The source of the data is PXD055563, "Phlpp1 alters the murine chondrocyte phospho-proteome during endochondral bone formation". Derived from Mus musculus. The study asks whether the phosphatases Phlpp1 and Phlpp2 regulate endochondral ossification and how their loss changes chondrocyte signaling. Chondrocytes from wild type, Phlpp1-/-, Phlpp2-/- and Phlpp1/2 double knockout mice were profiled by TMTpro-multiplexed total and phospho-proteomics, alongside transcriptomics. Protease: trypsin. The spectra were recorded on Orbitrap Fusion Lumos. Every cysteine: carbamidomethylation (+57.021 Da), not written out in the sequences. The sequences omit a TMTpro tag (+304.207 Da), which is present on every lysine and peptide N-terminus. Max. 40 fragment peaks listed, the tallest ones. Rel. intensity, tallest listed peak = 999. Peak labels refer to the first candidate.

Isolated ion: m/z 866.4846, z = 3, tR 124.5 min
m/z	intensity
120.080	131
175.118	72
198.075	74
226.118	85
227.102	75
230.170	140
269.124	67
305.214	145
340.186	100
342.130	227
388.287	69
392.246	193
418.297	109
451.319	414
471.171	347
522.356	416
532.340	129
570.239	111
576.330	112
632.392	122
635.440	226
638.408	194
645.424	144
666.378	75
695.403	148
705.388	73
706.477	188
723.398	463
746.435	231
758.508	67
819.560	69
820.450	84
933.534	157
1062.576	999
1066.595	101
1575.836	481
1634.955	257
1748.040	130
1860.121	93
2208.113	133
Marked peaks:
mz,ion
451.319,y(1) +K
522.356,y(2) +A
635.440,y(3) +I
706.477,y(4) +A
819.560,y(5) +L
392.246,b(1) +S
576.330,b(3) +PS
723.398,b(4) +F
820.450,b(5) +P
933.534,b(6) +L
1062.576,b(7) +E
705.388,b(4)-H2O
695.403,a(4)
227.102,int(EP)
340.186,int(PLE)
342.130,int(PED)
471.171,int(EPED)
570.239,int(PEDEV)
120.080,immonium F
305.214,tag ion
Possible sequences: {"SPSFPLEPEDEVFLAIAK": 0.99}
Chemical formula: C109[13C]14H191N21[15N]4O35
Calculated monoisotopic mass: 2596.4286 Da
Error: +1.3 ppm
Matched intensity: 63%
Bond coverage: 11 of 17
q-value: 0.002
Species: Mus musculus
Probably co-isolated: LVDNPQVSVPFELQWMLIHCDPLRPR (4+, m/z 866.71): y(1) 175.118, b(3) 632.392, y(5) 638.408, b(4) 746.435, y(17) 2208.113